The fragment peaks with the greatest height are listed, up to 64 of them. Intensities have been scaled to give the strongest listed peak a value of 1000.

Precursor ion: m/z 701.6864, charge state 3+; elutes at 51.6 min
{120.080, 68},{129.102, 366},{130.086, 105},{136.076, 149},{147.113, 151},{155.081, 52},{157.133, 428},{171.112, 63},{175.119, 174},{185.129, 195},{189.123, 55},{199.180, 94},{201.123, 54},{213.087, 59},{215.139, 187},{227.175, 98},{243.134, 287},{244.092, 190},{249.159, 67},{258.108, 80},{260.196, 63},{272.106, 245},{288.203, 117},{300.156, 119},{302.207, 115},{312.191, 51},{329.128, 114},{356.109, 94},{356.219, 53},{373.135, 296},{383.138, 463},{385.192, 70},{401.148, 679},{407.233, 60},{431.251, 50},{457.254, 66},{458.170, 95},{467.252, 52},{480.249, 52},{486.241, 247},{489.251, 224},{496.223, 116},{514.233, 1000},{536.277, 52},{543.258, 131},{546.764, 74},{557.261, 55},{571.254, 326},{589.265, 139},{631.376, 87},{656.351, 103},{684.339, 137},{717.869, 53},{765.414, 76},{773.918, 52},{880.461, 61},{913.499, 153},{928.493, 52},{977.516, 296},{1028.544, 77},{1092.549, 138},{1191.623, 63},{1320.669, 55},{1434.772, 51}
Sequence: ALDQEIIEVDPDTKEM[Oxidation]LK
Probability: 0.99
Elemental formula: C90H151N21O34S | Protein: Small ribosomal subunit protein eS17 (RPS17, P08708) | Residues whose order the peaks leave open: A1-L2, Q4-E5, I6-V9, T13-K14
Fragment ions: 147.11 y1, 260.20 y2, 407.23 y3, 536.28 y4, 765.41 y6, 880.46 y7, 977.52 y8, 489.25 y8++, 546.76 y9++, 773.92 y13++, 185.13 b2, 300.16 b3, 557.26 b5, 129.10 y1-H2O, 130.09 y1-NH3, 913.50 y8-CH4SO, 457.25 y8-CH4SO++, 480.25 y8-H2O++, 157.13 a2, 356.22 int. EII, 373.14 int. DQE

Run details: Sample species: Homo sapiens. Sample conditions: clinical group: histologically normal; time: fetal; material: gut; extract: basic reversed-phase peptide fractionation; method: basic reversed-phase fractionation, LTQ Orbitrap Elite; fraction: 13. Fragmentation | HCD.